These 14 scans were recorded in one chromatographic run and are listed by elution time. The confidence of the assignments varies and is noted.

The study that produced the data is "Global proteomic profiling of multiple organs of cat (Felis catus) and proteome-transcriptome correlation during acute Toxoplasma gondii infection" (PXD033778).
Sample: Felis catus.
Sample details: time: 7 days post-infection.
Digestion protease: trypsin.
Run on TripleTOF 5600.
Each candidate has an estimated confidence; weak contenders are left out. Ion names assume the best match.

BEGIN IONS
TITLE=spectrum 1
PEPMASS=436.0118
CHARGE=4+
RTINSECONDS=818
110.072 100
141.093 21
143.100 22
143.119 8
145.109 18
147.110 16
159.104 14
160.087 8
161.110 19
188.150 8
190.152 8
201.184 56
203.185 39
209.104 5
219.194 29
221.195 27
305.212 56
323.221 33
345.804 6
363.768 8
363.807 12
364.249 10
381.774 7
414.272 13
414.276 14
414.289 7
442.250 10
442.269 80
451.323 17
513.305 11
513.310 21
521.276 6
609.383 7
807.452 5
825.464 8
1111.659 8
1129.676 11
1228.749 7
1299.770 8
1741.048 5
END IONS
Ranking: not identified

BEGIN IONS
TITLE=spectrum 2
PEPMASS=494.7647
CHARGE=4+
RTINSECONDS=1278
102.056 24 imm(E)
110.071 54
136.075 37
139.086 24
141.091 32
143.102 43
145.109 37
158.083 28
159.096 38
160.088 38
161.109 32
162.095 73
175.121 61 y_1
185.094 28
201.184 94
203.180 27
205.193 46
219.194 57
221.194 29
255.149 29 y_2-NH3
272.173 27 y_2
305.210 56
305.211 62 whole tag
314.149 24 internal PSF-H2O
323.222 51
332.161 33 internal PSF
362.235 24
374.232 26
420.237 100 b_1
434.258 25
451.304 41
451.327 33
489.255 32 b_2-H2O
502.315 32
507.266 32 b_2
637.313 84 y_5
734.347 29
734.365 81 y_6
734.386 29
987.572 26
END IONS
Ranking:
1) (itraq8)-DSESSK(itraq8)PSFMPR, probability 0.90
Modified residues: an iTRAQ 8-plex tag on the N-terminus and an iTRAQ 8-plex tag on K6 | Formula: C71[13C]14H138N22[15N]2O27S | Calculated mass: 1975.0294 Da | Backbone bonds with an ion: 6 of 11

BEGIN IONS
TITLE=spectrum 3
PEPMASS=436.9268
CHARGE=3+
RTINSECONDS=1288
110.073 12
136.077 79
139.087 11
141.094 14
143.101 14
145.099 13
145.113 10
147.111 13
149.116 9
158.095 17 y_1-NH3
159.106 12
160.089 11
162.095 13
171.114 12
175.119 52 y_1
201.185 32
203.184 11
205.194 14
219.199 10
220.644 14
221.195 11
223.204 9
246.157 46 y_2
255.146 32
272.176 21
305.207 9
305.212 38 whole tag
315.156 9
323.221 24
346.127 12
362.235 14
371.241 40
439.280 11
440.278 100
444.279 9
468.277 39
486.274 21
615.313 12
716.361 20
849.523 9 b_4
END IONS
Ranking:
1) (itraq8)-RFQLVDAR, probability 0.55

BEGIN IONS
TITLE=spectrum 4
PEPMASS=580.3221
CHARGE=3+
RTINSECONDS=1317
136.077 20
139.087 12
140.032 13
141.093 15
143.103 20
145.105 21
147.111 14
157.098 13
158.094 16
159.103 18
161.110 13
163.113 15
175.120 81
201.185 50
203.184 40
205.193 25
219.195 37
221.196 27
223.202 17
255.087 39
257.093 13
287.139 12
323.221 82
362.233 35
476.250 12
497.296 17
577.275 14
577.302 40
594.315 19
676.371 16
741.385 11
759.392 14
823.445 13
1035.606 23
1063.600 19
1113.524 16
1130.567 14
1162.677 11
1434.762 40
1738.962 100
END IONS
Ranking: unidentified

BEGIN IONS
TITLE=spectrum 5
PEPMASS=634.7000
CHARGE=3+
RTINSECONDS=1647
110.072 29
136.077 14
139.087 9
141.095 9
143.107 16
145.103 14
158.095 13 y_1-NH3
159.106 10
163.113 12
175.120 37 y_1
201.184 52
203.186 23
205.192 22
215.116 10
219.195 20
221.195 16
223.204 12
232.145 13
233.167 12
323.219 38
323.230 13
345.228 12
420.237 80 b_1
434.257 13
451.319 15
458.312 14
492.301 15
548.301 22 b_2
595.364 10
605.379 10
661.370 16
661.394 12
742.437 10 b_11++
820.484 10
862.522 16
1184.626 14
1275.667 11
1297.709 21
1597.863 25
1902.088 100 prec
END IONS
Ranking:
1) (itraq8)-DQGQRLASPIIPFR, probability 0.50

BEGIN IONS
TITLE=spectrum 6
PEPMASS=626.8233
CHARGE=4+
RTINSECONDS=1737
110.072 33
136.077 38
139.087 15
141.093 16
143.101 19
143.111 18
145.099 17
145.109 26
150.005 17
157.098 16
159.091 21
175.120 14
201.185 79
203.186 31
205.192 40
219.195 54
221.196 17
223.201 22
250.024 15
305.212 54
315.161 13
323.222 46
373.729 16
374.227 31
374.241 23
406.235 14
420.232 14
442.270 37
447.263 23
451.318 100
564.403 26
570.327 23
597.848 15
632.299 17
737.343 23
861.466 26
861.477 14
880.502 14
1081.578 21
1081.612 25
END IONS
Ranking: unassigned

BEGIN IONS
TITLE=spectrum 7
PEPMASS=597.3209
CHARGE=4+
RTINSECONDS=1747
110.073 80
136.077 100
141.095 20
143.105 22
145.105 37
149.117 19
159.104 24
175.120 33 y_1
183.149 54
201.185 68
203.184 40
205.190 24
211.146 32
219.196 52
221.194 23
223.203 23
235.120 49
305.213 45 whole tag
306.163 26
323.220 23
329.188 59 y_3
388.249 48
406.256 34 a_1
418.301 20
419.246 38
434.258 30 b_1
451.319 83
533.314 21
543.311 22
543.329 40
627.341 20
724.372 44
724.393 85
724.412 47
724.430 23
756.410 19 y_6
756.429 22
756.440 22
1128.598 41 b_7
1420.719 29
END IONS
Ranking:
1) (itraq8)-EPPLC(cam)RAFQVQLQWPGR, probability 0.35

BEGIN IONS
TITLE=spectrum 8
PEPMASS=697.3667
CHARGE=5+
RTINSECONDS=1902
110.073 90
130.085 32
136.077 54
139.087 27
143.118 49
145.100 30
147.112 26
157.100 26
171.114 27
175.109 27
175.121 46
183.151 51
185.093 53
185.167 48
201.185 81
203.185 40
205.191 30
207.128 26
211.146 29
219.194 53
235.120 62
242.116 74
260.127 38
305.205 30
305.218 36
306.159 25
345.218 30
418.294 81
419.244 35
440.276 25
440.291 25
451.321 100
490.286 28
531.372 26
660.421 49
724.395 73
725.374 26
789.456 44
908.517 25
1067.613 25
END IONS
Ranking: no reliable match

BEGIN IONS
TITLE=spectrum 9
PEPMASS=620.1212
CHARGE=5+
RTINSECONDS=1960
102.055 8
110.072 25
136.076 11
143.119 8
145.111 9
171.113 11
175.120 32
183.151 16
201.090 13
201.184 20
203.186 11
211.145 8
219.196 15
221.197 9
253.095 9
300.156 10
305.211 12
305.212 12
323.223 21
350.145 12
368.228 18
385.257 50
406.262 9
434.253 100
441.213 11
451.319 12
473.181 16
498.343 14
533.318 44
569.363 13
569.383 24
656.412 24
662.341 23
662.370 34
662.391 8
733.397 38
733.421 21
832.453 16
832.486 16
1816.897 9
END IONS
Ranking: unknown

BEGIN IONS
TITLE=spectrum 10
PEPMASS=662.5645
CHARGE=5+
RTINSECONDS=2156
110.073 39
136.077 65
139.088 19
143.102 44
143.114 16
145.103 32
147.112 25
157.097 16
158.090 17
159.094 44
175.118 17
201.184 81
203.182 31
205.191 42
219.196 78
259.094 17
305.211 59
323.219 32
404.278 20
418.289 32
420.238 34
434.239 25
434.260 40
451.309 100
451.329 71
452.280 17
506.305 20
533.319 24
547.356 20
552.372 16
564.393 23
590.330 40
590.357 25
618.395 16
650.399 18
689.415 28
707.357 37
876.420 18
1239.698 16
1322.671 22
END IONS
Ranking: no peptide assigned

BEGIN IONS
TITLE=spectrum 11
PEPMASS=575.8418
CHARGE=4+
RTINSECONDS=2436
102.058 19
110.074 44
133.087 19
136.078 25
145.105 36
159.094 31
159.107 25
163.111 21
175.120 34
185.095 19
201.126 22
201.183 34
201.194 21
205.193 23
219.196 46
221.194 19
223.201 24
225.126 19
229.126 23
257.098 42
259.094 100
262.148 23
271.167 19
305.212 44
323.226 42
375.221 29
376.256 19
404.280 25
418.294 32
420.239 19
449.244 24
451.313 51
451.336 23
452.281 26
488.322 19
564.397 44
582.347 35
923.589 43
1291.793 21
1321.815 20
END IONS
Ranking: no peptide assigned

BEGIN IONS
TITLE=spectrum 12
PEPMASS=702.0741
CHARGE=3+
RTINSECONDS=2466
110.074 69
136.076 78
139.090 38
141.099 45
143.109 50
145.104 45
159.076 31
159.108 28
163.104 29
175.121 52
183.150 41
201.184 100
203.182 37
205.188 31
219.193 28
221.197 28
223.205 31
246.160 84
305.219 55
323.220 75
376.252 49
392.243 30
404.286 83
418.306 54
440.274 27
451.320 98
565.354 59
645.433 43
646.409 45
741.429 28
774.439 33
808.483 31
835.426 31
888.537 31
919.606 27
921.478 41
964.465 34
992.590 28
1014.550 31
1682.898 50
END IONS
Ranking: unassigned

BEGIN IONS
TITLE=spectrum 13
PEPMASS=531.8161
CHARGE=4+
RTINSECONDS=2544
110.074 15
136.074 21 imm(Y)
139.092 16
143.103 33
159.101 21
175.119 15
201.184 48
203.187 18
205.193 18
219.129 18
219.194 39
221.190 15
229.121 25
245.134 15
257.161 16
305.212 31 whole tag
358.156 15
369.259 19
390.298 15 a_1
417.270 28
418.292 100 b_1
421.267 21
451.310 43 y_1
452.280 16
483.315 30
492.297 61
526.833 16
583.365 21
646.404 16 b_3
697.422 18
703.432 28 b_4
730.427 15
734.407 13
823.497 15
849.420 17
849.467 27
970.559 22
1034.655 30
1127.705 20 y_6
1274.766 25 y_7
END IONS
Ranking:
1) (itraq8)-LLDGFFIRPFYK(itraq8), probability 0.75

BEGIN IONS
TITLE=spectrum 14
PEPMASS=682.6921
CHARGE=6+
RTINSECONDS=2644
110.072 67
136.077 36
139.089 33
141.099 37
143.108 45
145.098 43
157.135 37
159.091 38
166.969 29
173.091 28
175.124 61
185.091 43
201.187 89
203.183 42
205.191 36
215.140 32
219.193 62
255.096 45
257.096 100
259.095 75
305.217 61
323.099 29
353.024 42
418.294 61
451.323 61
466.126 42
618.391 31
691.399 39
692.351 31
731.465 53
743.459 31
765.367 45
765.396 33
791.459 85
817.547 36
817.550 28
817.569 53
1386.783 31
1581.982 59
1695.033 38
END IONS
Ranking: unidentified